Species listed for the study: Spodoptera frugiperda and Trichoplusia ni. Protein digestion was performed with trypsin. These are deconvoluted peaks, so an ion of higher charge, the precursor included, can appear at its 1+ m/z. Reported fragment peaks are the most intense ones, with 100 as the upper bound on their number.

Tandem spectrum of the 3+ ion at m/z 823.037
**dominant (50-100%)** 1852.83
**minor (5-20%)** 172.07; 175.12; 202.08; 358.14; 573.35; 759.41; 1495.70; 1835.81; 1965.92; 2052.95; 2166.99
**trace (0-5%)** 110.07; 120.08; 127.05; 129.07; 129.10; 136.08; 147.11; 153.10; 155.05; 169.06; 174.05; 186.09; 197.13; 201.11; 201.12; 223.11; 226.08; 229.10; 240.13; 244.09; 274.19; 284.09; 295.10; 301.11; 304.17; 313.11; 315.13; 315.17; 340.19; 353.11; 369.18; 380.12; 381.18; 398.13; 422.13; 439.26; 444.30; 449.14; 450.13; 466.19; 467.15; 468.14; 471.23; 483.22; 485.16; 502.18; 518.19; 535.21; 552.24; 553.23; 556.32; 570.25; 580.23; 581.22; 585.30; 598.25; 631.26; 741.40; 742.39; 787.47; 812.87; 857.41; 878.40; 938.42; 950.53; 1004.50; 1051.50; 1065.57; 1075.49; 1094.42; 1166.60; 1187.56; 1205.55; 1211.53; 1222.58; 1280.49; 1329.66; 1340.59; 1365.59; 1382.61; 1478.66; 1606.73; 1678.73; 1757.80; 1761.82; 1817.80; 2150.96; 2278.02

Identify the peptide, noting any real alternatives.
1) GNENSIPMELC[Carbamidomethyl]SNFDADEIRR (99%)

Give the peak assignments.
immonium F 120.08; b2-NH3 155.05; b2 172.07; y1 175.12; internal PM-CO 201.11; internal SI 201.12; internal NS 202.08; internal NE-H2O 226.08; internal PM 229.10; internal NE 244.09; b3-NH3 284.09; b3 301.11; internal NSI 315.17; internal PME 358.14; b4-NH3 398.13; y3 444.30; internal IPME 471.23; b5-NH3 485.16; y4-NH3 556.32; y4 573.35; b6-NH3 598.25; internal PMELC[Carbamidomethyl] 631.26; y6-H2O 741.40; y6-NH3 742.39; y6 759.41; y13++ 812.87; y7-NH3 857.41; y14++ 878.40; y18-NH3++ 1075.49; y10 1222.58; y11-NH3 1365.59; y11 1382.61; y12-NH3 1478.66; y12 1495.70; y13-H2O 1606.73; y15-NH3 1835.81; y15 1852.83; y16 1965.92; y17 2052.95; y18 2166.99; y19-H2O 2278.02

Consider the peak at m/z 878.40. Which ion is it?
That's y14++ at m/z 878.40, in other words the last 14 residues (MELCSNFDADEIRR), charge 2+.

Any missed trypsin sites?
Total missed: 1 (after R20).

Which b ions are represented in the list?
b2 and b3.

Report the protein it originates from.
Calcineurin subunit B type 2 (LOC113496220, A0A7E5VS60, Trichoplusia ni), residues 2 to 22.